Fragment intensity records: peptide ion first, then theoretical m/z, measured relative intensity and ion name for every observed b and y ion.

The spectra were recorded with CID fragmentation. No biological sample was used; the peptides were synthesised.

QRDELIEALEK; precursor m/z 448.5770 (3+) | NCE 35
276.155 ... 4 y2; 295.163 ... 7 y5++; 321.664 ... 26 b5++; 351.705 ... 74 y6++; 378.206 ... 44 b6++;
389.239 ... 11 y3; 408.247 ... 33 y7++; 442.727 ... 11 b7++; 460.277 ... 26 y4; 478.246 ... 15 b8++;
529.237 ... 33 b4; 530.282 ... 11 y9++; 589.319 ... 100 y5; 599.309 ... 7 b10++; 642.321 ... 63 b5;
702.403 ... 30 y6; 755.405 ... 11 b6

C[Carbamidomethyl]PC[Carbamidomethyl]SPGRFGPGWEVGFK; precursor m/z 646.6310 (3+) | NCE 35
258.091 ... 5 b2; 294.181 ... 2 y2; 351.203 ... 4 y3; 383.200 ... 2 y6++; 408.168 ... 2 b7++;
418.121 ... 7 b3; 450.271 ... 11 y4; 460.237 ... 9 y8++; 481.702 ... 2 b8++; 488.748 ... 3 y9++;
505.153 ... 7 b4; 510.213 ... 5 b9++; 558.739 ... 4 b10++; 562.282 ... 4 y10++; 579.314 ... 3 y5;
587.250 ... 4 b11++; 602.206 ... 5 b5; 640.333 ... 68 y11++; 668.844 ... 6 y12++; 680.290 ... 3 b12++;
717.370 ... 100 y13++; 744.811 ... 6 b13++; 760.886 ... 45 y14++; 765.393 ... 4 y6; 794.345 ... 3 b14++;
822.414 ... 11 y7; 840.901 ... 61 y15++; 889.428 ... 12 y16++; 896.390 ... 7 b16++; 919.467 ... 7 y8;
976.489 ... 2 y9; 1019.419 ... 2 b9; 1123.557 ... 3 y10